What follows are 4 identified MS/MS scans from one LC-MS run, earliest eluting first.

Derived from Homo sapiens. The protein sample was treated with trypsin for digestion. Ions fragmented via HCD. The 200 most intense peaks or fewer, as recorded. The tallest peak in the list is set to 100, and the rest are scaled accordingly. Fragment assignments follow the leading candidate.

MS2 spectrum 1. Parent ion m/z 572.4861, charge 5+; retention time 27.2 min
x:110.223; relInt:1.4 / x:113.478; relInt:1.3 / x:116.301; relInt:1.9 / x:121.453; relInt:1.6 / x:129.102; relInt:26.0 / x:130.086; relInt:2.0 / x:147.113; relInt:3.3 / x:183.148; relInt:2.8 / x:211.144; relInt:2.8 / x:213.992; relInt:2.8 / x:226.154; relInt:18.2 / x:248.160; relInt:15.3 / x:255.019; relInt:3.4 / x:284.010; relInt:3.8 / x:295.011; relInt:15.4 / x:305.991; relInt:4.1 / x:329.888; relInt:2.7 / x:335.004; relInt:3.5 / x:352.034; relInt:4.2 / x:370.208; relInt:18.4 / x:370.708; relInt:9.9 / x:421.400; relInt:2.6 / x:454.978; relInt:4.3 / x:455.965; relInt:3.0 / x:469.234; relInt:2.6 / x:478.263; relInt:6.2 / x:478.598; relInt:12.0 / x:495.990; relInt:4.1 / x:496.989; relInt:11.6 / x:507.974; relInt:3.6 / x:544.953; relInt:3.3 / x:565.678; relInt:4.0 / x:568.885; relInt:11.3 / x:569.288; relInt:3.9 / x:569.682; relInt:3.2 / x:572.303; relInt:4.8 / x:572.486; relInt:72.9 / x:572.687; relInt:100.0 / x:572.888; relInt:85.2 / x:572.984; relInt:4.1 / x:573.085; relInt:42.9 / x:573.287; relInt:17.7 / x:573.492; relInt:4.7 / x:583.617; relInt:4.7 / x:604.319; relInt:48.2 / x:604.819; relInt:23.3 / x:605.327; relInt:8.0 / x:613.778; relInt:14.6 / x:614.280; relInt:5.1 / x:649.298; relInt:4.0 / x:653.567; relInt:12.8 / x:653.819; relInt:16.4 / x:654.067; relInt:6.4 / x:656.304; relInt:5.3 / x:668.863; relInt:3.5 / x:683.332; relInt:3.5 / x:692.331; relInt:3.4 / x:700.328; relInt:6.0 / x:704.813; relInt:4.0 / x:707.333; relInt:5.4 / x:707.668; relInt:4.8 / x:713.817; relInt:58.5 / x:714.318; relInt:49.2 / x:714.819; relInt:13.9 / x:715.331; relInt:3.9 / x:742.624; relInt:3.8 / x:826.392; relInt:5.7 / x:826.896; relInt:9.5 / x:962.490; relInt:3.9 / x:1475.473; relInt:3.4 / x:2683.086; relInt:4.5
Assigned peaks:
  129.102 y1-H2O
  130.086 y1-NH3
  147.113 y1
  183.148 PL-CO internal
  211.144 PL internal
  226.154 PK internal
  248.160 y2
  370.208 y6++
  370.708 y6++ iso1
  478.263 y12+++
  544.953 y14+++
  568.885 p-H2O^5
  572.486 p^5
  572.687 p^5 iso1
  572.888 p^5 iso2
  573.085 p^5 iso3
  583.617 b15+++
  604.319 y10++
  604.819 y10++ iso1
  613.778 b10++
  614.280 b10++ iso1
  649.298 b11++
  704.813 b12-H2O++
  707.333 b18+++
  707.668 b18+++ iso1
  713.817 b12++
  714.318 b12++ iso1
  714.819 b12++ iso2
  826.392 b14++
  826.896 b14++ iso1
Putative peptide: DSERNHRTTEAEPKPLEEPKHETK (good)
Formula: C119H192N38O44 | Mass error: -0.5 ppm | Bond coverage: 8 of 23

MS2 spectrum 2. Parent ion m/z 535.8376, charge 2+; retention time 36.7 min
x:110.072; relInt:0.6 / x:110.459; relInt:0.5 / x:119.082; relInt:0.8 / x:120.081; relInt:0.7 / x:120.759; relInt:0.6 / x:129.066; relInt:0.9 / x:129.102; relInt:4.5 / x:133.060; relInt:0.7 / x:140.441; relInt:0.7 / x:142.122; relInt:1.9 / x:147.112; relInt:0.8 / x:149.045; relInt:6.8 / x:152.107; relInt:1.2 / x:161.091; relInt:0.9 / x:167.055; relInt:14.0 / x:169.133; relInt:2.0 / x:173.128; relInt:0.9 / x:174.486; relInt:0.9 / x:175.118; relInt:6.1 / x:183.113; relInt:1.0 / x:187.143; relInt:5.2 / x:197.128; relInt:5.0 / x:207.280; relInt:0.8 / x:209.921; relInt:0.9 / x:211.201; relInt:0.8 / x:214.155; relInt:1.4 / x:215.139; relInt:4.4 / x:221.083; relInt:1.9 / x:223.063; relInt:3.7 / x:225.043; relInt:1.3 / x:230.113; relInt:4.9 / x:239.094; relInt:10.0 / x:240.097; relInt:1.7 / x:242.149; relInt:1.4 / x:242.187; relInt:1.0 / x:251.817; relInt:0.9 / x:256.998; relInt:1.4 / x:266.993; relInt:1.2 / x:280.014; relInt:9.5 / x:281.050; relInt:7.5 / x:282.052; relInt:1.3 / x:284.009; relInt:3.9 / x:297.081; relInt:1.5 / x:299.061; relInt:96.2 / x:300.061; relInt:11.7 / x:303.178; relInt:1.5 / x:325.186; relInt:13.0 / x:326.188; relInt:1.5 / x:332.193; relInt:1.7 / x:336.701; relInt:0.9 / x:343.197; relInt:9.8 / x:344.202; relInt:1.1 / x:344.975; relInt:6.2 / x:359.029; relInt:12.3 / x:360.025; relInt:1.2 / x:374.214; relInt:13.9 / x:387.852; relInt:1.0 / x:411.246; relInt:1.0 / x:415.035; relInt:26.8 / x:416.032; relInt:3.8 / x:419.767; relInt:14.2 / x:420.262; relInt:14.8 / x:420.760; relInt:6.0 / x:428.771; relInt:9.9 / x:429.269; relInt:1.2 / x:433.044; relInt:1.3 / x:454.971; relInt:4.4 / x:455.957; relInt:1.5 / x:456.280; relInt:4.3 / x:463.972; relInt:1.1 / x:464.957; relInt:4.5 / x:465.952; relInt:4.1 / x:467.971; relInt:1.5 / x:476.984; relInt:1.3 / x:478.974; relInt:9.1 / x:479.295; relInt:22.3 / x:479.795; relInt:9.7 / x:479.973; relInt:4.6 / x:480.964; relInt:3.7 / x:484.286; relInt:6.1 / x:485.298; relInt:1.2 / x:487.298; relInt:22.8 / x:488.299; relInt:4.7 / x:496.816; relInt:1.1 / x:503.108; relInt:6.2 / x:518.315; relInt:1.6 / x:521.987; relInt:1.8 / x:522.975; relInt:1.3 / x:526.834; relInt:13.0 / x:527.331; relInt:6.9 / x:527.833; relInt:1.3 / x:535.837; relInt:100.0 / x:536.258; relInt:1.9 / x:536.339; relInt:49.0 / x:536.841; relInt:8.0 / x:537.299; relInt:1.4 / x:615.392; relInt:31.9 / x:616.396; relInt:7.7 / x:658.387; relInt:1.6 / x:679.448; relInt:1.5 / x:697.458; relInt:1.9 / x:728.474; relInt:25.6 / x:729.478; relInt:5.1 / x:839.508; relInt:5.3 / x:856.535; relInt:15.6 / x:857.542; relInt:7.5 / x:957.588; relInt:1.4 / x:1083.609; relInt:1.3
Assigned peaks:
  175.118 y1
  187.143 a2
  197.128 b2-H2O
  214.155 QL-CO internal
  215.139 b2
  230.113 TQ internal
  242.149 QL internal
  242.187 LK internal
  303.178 y2
  325.186 b3-H2O
  326.188 b3-H2O iso1
  343.197 b3
  344.202 b3 iso1
  374.214 y3
  420.262 y7-NH3++
  420.760 y7-NH3++ iso1
  428.771 y7++
  429.269 y7++ iso1
  456.280 b4
  479.295 y8++
  479.795 y8++ iso1
  487.298 y4
  488.299 y4 iso1
  526.834 p-H2O++
  527.331 p-H2O++ iso1
  527.833 p-H2O++ iso2
  535.837 p++
  536.339 p++ iso1
  536.841 p++ iso2
  615.392 y5
  616.396 y5 iso1
  679.448 b6-H2O
  697.458 b6
  728.474 y6
  729.478 y6 iso1
  839.508 y7-NH3
  856.535 y7
  857.542 y7 iso1
  957.588 y8
Putative peptide: LTQLKIAQR (firm)
Formula: C47H87N15O13 | Mass error: -0.1 ppm | Bond coverage: 8 of 8

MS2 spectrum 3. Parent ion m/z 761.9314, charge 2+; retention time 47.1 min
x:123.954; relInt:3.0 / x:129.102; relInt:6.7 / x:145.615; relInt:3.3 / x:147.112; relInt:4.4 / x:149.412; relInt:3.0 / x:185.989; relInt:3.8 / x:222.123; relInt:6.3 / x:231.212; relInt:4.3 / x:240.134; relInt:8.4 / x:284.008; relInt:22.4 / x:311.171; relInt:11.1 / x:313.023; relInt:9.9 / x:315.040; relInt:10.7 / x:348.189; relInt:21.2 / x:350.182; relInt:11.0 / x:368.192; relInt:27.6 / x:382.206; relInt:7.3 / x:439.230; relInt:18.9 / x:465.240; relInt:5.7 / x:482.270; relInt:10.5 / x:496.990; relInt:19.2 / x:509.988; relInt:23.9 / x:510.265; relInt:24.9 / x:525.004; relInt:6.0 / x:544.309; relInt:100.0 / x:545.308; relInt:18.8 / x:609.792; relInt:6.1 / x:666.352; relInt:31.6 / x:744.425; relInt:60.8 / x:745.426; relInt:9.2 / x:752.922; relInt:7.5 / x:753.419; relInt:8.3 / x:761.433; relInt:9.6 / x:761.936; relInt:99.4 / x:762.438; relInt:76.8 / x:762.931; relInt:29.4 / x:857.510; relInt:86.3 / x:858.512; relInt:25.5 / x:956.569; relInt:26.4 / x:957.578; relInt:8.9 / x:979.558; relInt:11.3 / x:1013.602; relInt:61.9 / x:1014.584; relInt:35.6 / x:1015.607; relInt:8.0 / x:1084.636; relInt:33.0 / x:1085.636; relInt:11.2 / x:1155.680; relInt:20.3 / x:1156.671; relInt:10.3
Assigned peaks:
  129.102 y1-H2O
  147.112 y1
  222.123 b2-H2O
  240.134 b2
  311.171 PVGG internal
  348.189 y4
  350.182 b3-H2O
  368.192 b3
  439.230 b4
  482.270 a5
  510.265 b5
  544.309 y6
  545.308 y6 iso1
  666.352 b7
  744.425 y8
  745.426 y8 iso1
  752.922 p-H2O++
  753.419 p-NH3++
  761.936 p++
  762.438 p++ iso1
  857.510 y9
  858.512 y9 iso1
  956.569 y10
  957.578 y10 iso1
  979.558 b10
  1013.602 y11
  1084.636 y12
  1085.636 y12 iso1
  1155.680 y13
Putative peptide: (pyro)-QKQAAGVISLPVGGSK (firm)
Formula: C67H115N19O21 | Mass error: -2.1 ppm | Bond coverage: 10 of 15

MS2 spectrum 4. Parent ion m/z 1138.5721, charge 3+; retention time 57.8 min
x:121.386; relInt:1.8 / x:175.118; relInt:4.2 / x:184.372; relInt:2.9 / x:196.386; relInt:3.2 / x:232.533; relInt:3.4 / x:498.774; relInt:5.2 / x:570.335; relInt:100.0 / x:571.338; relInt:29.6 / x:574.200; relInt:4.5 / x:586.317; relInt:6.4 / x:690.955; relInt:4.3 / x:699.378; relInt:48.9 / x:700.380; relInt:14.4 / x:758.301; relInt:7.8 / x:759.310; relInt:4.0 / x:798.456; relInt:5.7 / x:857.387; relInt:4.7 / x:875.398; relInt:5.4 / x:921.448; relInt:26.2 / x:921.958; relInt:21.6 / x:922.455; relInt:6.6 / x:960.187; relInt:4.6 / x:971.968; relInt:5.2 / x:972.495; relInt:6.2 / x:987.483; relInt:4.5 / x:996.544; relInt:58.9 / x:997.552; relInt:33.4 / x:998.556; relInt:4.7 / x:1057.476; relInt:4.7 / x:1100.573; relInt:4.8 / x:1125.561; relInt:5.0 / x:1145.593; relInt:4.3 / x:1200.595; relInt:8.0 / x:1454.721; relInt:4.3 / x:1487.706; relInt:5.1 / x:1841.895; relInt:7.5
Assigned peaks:
  175.118 y1
  498.774 y9++
  570.335 y5
  571.338 y5 iso1
  699.378 y6
  700.380 y6 iso1
  758.301 b8-NH3
  759.310 b8-NH3 iso1
  798.456 y7
  857.387 b9-NH3
  921.448 y18++
  921.958 y18++ iso1
  922.455 y18++ iso2
  971.968 y19++
  987.483 b10
  996.544 y9
  997.552 y9 iso1
  998.556 y9 iso2
  1100.573 b11
  1125.561 y10-H2O
  1200.595 y11
  1454.721 b15-NH3
  1487.706 y14
  1841.895 y18
Putative peptide: QGSPNGYAVLLATQATPSGLGTEGM(ox)PTVEPGLQR (good)
Formula: C146H237N41O51S | Mass error: +0.3 ppm | Bond coverage: 11 of 33